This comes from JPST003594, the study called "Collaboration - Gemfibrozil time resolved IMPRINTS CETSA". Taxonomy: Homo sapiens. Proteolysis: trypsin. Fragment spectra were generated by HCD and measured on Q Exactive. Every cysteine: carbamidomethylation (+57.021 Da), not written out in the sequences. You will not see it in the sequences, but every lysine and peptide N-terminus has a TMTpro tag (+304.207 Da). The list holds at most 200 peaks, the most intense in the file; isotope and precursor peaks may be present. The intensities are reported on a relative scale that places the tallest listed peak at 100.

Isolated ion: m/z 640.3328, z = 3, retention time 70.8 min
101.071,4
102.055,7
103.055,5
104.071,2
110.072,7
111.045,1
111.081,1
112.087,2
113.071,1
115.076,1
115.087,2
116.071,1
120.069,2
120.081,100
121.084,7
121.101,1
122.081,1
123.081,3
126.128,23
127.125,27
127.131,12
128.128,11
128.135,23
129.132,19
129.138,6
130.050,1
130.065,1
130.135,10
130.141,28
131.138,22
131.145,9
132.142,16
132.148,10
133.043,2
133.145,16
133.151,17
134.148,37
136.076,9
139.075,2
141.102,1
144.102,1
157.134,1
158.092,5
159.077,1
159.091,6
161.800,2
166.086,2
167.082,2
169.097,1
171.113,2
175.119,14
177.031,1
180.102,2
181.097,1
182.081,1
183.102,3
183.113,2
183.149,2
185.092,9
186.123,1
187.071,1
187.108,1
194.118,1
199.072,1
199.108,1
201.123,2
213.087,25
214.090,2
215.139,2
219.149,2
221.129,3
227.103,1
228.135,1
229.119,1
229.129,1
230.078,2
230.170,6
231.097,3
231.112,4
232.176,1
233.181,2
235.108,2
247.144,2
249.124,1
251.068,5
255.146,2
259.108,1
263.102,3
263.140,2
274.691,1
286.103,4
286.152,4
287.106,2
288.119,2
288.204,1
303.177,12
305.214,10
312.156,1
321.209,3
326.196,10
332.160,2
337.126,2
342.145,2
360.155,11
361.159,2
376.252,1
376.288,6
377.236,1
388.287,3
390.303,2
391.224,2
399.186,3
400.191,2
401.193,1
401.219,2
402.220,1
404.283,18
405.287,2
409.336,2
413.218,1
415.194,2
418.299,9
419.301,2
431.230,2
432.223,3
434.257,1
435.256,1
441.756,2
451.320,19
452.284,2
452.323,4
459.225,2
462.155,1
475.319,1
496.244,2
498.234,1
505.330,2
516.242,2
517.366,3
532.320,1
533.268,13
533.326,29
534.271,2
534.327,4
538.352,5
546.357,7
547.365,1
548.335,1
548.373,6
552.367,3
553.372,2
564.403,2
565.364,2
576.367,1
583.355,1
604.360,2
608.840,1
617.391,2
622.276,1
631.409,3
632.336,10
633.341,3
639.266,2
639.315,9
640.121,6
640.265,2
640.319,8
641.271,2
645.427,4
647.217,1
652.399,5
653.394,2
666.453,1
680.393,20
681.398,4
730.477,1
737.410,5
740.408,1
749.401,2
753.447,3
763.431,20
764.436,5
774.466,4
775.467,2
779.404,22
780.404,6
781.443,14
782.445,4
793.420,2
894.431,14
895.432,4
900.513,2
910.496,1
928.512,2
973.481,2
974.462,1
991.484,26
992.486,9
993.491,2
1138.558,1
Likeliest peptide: VEFTFPDFVTEGAR
Certainty: very strong, 99%
Other contenders: -
Chemical formula: C83[13C]7H132N18[15N]2O26; Precursor mass error: -1.6 ppm; Matched intensity: 72%; Backbone bonds with an ion: 12 of 13; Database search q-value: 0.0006; Protein match: Aurora kinase A (AURKA, O14965); Protein positions: 344-357; Measured neutral mass: 1917.977 Da; Stretches of unproven order: G12-A13
Interpreted peaks: {"102.06": "imm E", "112.09": "imm R-NH3", "120.08": "imm F", "121.08": "imm F iso1", "126.13": "reporter ion", "127.13": "reporter ion", "127.13": "reporter ion", "128.13": "reporter ion", "128.14": "reporter ion", "129.13": "reporter ion", "129.14": "reporter ion", "130.14": "reporter ion", "130.14": "reporter ion", "131.14": "reporter ion", "131.15": "reporter ion", "132.14": "reporter ion", "132.15": "reporter ion", "133.15": "reporter ion", "133.15": "reporter ion", "134.15": "reporter ion", "158.09": "y1-NH3", "159.08": "int. EG-CO", "175.12": "y1", "183.11": "int. VT-H2O", "185.09": "int. PD-CO", "187.07": "int. EG", "201.12": "int. VT", "213.09": "int. PD", "214.09": "int. PD iso1", "219.15": "int. FV-CO", "221.13": "int. FT-CO", "229.13": "y2-NH3", "231.10": "int. TE", "231.11": "int. FT-H2O", "235.11": "int. DF-CO", "247.14": "int. FV", "249.12": "int. FT", "263.10": "int. DF", "286.15": "y3-NH3", "288.12": "int. TEG", "303.18": "y3", "305.21": "intact tag", "360.16": "int. FPD", "361.16": "int. FPD iso1", "376.29": "a1", "404.28": "b1", "405.29": "b1 iso1", "415.19": "y4-NH3", "432.22": "y4", "459.23": "int. PDFV", "496.24": "y9^2+", "505.33": "a2", "516.24": "y5-NH3", "533.27": "y5", "533.33": "b2", "534.27": "y5 iso1", "534.33": "b2 iso1", "632.34": "y6", "633.34": "y6 iso1", "652.40": "a3", "680.39": "b3", "681.40": "b3 iso1", "753.45": "a4", "763.43": "b4-H2O", "764.44": "b4-H2O iso1", "779.40": "y7", "780.40": "y7 iso1", "781.44": "b4", "782.45": "b4 iso1", "894.43": "y8", "895.43": "y8 iso1", "900.51": "a5", "910.50": "b5-H2O", "928.51": "b5", "973.48": "y9-H2O", "974.46": "y9-NH3", "991.48": "y9", "992.49": "y9 iso1", "993.49": "y9 iso2", "1138.56": "y10"}